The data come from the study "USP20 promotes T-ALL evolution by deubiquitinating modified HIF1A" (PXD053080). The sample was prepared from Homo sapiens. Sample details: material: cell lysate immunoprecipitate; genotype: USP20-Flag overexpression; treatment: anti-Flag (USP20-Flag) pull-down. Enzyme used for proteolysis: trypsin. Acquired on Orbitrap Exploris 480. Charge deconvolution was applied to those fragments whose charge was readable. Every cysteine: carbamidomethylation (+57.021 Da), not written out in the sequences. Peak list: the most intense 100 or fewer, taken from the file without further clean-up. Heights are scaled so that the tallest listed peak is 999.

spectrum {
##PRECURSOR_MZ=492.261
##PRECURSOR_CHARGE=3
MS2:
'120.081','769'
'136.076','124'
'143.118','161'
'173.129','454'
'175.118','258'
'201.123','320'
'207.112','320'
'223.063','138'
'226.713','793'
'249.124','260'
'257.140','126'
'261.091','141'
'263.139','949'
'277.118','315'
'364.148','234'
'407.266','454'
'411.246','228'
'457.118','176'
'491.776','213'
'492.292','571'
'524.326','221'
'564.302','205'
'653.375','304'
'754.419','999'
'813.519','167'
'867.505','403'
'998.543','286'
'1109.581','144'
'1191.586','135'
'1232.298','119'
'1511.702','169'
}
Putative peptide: LSFEMLTELVHR [almost certain]
Modified residues: none; Elemental formula: C66H107N17O19S; Calculated mass: 1473.7650 Da; Cleavages seen: 9 of 11; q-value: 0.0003; Protein's organism: Homo sapiens; Stretches of unproven order: L1-S2, V10-H11
Fragment annotation: [(120.081, "imm(F)"), (173.129, "a2"), (175.118, "y1"), (201.123, "b2"), (249.124, "internal-FE-CO"), (261.091, "internal-EM"), (277.118, "internal-FE"), (364.148, "internal-SFE"), (411.246, "y3"), (524.326, "y4"), (564.302, "y9 2+"), (653.375, "y5"), (754.419, "y6"), (867.505, "y7"), (998.543, "y8"), (1109.581, "y9-H2O")]